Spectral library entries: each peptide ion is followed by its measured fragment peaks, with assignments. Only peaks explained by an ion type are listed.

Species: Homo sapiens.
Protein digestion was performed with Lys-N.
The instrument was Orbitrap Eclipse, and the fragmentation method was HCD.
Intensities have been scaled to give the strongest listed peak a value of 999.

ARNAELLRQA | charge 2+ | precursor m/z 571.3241
200.102 84 y_2-H2O
201.087 91 y_2-NH3
211.119 323 b_2-NH3
218.113 78 y_2
228.146 154 b_2
325.160 91 b_3-NH3
328.184 32 b_6²⁺
342.188 54 b_3
357.188 124 y_3-NH3
374.215 84 y_3
396.196 49 b_4-NH3
413.225 39 b_4
454.259 45 b_8-NH3²⁺
462.772 406 b_8²⁺
487.297 108 y_4
514.272 44 a_5
526.800 103 b_9²⁺
527.294 266 y_9-NH3²⁺
535.806 999 y_9²⁺
542.267 282 b_5
562.323 39 precursor-H2O²⁺
562.815 217 precursor-NH3²⁺
600.383 253 y_5
627.358 34 a_6
655.350 355 b_6
729.420 215 y_6
740.442 124 a_7
768.436 244 b_7
800.459 230 y_7
897.484 67 y_8-NH3
907.510 241 b_8-NH3
914.503 479 y_8
Confidence in the match: almost certain, 99%